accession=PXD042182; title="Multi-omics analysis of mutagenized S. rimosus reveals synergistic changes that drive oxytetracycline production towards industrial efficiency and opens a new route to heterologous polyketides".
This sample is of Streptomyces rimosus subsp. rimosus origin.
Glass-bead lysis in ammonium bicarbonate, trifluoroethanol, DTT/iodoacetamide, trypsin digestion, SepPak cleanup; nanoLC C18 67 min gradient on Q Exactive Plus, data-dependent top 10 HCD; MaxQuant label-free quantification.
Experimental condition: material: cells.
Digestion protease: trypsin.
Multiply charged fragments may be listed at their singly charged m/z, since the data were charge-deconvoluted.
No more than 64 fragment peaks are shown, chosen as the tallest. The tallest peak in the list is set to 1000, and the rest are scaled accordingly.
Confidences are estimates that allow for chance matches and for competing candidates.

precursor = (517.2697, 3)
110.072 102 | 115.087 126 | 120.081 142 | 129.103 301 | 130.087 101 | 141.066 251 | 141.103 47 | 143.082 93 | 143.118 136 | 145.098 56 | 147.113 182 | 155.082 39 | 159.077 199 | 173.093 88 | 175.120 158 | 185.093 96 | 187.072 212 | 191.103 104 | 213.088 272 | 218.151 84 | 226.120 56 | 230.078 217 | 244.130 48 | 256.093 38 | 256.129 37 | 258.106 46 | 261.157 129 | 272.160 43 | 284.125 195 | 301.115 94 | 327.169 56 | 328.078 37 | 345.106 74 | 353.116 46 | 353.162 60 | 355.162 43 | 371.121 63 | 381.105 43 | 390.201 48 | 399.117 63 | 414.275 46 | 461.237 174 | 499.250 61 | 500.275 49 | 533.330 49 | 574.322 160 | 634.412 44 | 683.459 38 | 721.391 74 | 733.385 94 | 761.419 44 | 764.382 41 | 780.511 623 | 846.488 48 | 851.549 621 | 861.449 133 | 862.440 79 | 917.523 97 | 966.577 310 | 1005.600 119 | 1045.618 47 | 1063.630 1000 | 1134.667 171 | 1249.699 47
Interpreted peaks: 129.103: y1-H2O, 130.087: y1-NH3, 147.113: y1, 159.077: a2, 185.093: internal-PD-CO, 187.072: b2, 213.088: internal-PD, 218.151: y2, 230.078: internal-DN, 284.125: internal-DAP, 301.115: b3, 345.106: internal-DND, 355.162: internal-APDA, 399.117: b4-NH3, 414.275: y4, 683.459: y6, 780.511: y7, 851.549: y8, 966.577: y9, 1045.618: y10-H2O, 1063.630: y10, 1134.667: y11, 1249.699: y12
First choice: ADNDAPDAPLRPVAK (firm, 99%)
Molecular formula: C66H108N20O23
Calculated mass: 1548.7896 Da
Precursor error: -1.5 ppm
Source protein: Nicotinate phosphoribosyltransferase (pncB1, A0ABY3Z7S7)
Residues: 335-349
Species: Streptomyces rimosus
Observed mass: 1548.787 Da